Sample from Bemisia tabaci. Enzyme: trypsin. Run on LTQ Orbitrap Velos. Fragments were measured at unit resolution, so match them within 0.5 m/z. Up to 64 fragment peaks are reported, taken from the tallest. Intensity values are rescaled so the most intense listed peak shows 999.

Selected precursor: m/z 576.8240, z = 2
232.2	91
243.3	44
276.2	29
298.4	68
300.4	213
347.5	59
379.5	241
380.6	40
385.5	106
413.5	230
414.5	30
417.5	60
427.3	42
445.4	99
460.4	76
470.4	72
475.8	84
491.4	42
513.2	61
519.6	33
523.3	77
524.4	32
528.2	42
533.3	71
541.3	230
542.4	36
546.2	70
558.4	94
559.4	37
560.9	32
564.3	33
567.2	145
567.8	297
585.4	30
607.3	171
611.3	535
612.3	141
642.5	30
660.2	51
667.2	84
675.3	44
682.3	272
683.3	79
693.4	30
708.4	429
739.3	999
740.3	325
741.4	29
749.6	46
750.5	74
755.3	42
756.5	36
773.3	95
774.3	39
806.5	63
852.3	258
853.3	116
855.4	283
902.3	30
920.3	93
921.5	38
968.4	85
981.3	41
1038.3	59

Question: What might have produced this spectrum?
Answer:
1. SPLFTFLATR	99%

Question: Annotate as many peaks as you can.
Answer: y2 (276.2), y4 (460.4), y5 (607.3), y6 (708.4), y7 (855.4), y8 (968.4), y9++ (533.3), b4 (445.4), b5 (546.2), b6 (693.4), b7 (806.5), y8-H2O++ (475.8), b4-H2O (427.3), b5-H2O (528.2), b6-H2O (675.3), parent-H2O++ (567.8)

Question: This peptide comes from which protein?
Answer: AAA-ATPase-like domain-containing protein (BEMITA_LOCUS10821, A0A9P0CFN7), residues 523 to 532; the same sequence is also encoded elsewhere (other genes: 1).

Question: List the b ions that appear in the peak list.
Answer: b4, b5, b6 and b7.

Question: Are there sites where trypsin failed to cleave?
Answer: Missed cleavages: none.

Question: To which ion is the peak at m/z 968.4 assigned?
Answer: That's y8 at m/z 968.4, in other words the last 8 residues (LFTFLATR), charge 1+.